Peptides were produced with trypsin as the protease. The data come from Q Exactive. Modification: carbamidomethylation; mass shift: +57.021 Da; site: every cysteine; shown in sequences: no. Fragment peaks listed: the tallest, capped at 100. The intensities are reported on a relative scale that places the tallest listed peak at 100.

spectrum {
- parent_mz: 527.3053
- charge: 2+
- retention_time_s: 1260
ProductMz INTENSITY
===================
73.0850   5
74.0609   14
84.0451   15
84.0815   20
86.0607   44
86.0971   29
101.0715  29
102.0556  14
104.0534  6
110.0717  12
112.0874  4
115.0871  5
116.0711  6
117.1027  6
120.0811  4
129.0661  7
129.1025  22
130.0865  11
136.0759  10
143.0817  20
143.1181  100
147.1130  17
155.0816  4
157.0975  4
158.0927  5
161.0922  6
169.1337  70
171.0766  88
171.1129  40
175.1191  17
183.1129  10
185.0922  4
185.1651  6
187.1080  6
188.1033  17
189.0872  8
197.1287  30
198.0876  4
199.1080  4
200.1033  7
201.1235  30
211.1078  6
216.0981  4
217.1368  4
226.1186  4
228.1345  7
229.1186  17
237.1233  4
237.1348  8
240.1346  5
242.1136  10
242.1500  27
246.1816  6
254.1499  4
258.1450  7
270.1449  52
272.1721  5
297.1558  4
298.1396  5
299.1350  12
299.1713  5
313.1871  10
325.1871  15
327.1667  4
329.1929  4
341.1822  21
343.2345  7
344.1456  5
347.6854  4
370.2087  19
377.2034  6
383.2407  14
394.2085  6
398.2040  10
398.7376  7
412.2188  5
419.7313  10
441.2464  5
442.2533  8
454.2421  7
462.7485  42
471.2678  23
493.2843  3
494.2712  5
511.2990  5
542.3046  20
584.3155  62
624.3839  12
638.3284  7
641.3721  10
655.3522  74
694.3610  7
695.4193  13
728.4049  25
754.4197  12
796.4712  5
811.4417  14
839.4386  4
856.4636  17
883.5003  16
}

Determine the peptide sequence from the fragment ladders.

Converting the precursor at m/z 527.3053 (2+) to neutral mass gives 1052.596 Da.

y series from the C-terminal end, starting value H2O + H+ (19.018):
y1 147.1130: +128.0952 = K
y2 246.1816: +99.0686 = V
y3 383.2407: +137.0591 = H
y4 511.2990: +128.0583 = Q
y5 624.3839: +113.0849 = L/I
y6 695.4193: +71.0354 = A
y7 796.4712: +101.0519 = T
y8 883.5003: +87.0291 = S
Delta mass, final y ion to intact peptide (MH+): 170.10 = possibly A + V, or G + L/I

b ions, from the N-terminus, starting at a proton (1.007):
b2 171.1129: +170.1056 = possibly A + V, or G + L/I
b3 258.1450: +87.0321 = S

Combined: {170.1056}STALQHVK. These steps give only the mass of each gap. Leu and Ile weigh the same, so both are written L.

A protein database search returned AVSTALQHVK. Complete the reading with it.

- AV: calculated 170.106, observed 170.1056
Total: 1052.598 Da calculated, 1052.596 Da from the precursor.

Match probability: 99%
Annotation:
y1	147.1130
y2	246.1816
y3	383.2407
y4	511.2990
y5	624.3839
y6	695.4193
y7	796.4712
y7 2+	398.7376
y8	883.5003
y8 2+	442.2533
b2	171.1129
b3	258.1450
y1-H2O	129.1025
y1-NH3	130.0865
y4-NH3	494.2712
b3-H2O	240.1346
b4-H2O	341.1822
b5-H2O	412.2188
a2	143.1181
internal ALQ	313.1871
immonium T	74.0609
immonium Q-NH3	84.0451
immonium K-NH3	84.0815
immonium L/I	86.0971
immonium Q	101.0715
immonium H	110.0717